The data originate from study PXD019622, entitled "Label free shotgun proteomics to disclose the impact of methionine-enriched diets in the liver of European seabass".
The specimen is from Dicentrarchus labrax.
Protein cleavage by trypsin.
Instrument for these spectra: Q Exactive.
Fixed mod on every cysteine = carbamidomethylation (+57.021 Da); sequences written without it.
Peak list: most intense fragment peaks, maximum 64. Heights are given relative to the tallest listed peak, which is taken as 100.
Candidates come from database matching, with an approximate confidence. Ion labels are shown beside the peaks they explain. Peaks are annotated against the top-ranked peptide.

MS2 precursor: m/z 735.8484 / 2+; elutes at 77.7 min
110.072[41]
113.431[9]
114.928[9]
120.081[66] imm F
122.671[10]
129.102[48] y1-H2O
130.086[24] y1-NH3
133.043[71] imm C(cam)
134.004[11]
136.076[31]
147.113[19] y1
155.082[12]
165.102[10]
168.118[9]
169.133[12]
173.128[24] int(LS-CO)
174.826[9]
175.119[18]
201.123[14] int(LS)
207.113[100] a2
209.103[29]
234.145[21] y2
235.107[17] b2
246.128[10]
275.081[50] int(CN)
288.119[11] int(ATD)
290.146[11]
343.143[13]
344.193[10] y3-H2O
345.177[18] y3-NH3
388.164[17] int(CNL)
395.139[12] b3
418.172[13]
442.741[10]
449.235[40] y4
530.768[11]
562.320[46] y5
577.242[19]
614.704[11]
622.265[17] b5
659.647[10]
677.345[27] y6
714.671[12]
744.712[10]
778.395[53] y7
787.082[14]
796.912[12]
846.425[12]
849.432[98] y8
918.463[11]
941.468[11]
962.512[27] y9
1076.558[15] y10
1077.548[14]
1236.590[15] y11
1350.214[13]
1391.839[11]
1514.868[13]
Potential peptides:
1) SFCNLATDLSQSK (0.99)
Formula: C61H99N17O23S | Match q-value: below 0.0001 | Species: Dicentrarchus labrax | Observed mass: 1469.682 Da | Residues whose order the peaks leave open: S1-F2, S10-Q11